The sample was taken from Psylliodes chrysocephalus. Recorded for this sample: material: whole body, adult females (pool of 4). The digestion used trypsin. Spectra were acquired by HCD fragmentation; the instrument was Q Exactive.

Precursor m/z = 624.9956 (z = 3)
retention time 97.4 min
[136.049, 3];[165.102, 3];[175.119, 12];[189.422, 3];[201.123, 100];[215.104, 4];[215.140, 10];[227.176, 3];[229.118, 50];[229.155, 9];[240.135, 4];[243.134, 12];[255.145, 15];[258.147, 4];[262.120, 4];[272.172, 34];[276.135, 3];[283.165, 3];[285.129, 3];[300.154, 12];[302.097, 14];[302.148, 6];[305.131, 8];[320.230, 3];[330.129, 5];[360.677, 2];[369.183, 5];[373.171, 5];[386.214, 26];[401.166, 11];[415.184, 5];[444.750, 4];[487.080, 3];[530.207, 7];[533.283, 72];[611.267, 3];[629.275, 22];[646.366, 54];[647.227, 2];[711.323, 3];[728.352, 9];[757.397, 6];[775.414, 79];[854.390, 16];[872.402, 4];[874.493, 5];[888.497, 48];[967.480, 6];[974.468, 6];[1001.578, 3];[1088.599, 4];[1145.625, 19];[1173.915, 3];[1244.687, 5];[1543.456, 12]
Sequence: DLADDVVGSILELFNPR (confidence 99%)
Calculated mass: 1871.9629 Da
Precursor mass error: +1.1 ppm
Intensity explained: 88%
Backbone bonds with an ion: 15 of 16
Observed mass: 1871.965 Da
Interpreted peaks:
[136.049, 3] = ?;[165.102, 3] = ?;[175.119, 12] = y1;[189.422, 3] = ?;[201.123, 100] = a2;[215.104, 4] = internal-DV;[215.140, 10] = internal-LE-CO;[227.176, 3] = internal-IL;[229.118, 50] = b2;[229.155, 9] = ?;[240.135, 4] = ?;[243.134, 12] = internal-LE;[255.145, 15] = y2-NH3;[258.147, 4] = ?;[262.120, 4] = internal-FN;[272.172, 34] = y2;[276.135, 3] = ?;[283.165, 3] = ?;[285.129, 3] = ?;[300.154, 12] = b3;[302.097, 14] = internal-ADD;[302.148, 6] = ?;[305.131, 8] = ?;[320.230, 3] = ?;[330.129, 5] = internal-DDV;[360.677, 2] = ?;[369.183, 5] = y3-NH3;[373.171, 5] = ?;[386.214, 26] = y3;[401.166, 11] = internal-ADDV;[415.184, 5] = b4;[444.750, 4] = y7 2+;[487.080, 3] = ?;[530.207, 7] = b5;[533.283, 72] = y4;[611.267, 3] = b6-H2O;[629.275, 22] = b6;[646.366, 54] = y5;[647.227, 2] = ?;[711.323, 3] = ?;[728.352, 9] = b7;[757.397, 6] = y6-H2O;[775.414, 79] = y6;[854.390, 16] = b9-H2O;[872.402, 4] = b9;[874.493, 5] = ?;[888.497, 48] = y7;[967.480, 6] = b10-H2O;[974.468, 6] = ?;[1001.578, 3] = y8;[1088.599, 4] = y9;[1145.625, 19] = y10;[1173.915, 3] = ?;[1244.687, 5] = y11;[1543.456, 12] = ?